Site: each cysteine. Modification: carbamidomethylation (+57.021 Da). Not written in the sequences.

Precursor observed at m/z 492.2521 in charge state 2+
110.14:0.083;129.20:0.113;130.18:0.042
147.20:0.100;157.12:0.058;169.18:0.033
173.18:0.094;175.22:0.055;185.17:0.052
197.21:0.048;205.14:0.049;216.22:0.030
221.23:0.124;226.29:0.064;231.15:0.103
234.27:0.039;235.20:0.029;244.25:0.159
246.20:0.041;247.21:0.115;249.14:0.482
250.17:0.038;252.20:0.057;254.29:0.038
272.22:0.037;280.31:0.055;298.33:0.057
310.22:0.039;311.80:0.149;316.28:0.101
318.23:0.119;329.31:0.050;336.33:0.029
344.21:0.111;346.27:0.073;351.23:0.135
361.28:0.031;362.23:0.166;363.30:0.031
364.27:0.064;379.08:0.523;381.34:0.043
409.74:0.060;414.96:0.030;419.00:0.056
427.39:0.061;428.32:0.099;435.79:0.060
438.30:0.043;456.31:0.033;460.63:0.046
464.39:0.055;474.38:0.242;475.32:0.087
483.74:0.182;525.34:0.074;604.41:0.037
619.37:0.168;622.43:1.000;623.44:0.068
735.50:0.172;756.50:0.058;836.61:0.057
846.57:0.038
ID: M[+15.9949]TLPSGHPK (very high, 99%)
Precursor mass error: -1.0 ppm; Matched intensity: 49%; Bonds covered: 8 of 8; Precursor neutral mass: 982.490 Da; Residues whose order the peaks leave open: none
Marked peaks:
mz,ion
147.20,y1
244.25,y2
381.34,y3
438.30,y4
525.34,y5
622.43,y6
311.80,y6++
735.50,y7
836.61,y8
249.14,b2
362.23,b3
129.20,y1-H2O
226.29,y2-H2O
364.27,y3-NH3
604.41,y6-H2O
231.15,b2-H2O
344.21,b3-H2O
221.23,a2
110.14,imm. H
623.44,y6 isotope

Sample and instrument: Experimental condition: organism: Salmonella enterica serovar Typhimurium; material: cells; medium: M9CA medium with glucose. The peptides come from proteins digested with trypsin. Measured on Orbitrap Fusion Lumos. Fragment masses are of low resolution, good to about 0.5 m/z.